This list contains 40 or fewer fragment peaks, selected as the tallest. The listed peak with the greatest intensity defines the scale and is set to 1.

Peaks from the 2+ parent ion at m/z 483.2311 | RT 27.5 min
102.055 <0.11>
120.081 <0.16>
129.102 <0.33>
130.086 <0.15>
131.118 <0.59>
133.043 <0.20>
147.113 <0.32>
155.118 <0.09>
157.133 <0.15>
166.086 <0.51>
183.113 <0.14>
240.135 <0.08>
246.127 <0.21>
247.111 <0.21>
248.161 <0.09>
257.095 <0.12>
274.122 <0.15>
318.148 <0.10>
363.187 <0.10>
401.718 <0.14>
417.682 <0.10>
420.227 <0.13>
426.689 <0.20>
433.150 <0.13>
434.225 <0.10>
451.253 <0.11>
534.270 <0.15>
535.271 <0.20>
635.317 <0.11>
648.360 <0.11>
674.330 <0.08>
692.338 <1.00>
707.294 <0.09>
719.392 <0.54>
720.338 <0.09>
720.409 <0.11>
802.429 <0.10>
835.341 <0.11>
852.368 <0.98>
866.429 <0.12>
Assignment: IC(cam)GTNC(cam)IK
Certainty: confident, 99%
Elemental formula: C38H68N12O13S2; Calculated mass: 964.4470 Da; Explained intensity: 51%; Backbone bonds with an ion: 6 of 7; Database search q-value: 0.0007; Species: Entamoeba histolytica; Order taken from the database: C6-I7
Ion assignments: 129.102 = y1-H2O; 130.086 = y1-NH3; 133.043 = imm. C(cam); 147.113 = y1; 246.127 = a2; 274.122 = b2; 417.682 = y7-H2O++; 420.227 = y3; 426.689 = y7++; 433.150 = int(C(cam)GTN); 534.270 = y4; 635.317 = y5; 674.330 = y6-H2O; 692.338 = y6; 835.341 = y7-NH3; 852.368 = y7
Further peaks fit a co-eluting peptide: VM(ox)ALTASEK (2+, m/z 483.25): 247.111 = b2; 318.148 = b3; 363.187 = y3; 434.225 = y4; 535.271 = y5; 648.360 = y6; 719.392 = y7; 866.429 = y8

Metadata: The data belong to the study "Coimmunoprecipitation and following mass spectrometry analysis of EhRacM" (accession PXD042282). Taxonomy: Entamoeba histolytica HM-1:IMSS. Sample details: strain: HM-1:IMSS; material: trophozoites; genotype: empty vector (pEhEx-HA mock); treatment: DSP crosslinking; medium: BIS medium; extract: anti-HA co-immunoprecipitation eluate. Protease used: trypsin. The instrument used was Orbitrap Fusion Lumos.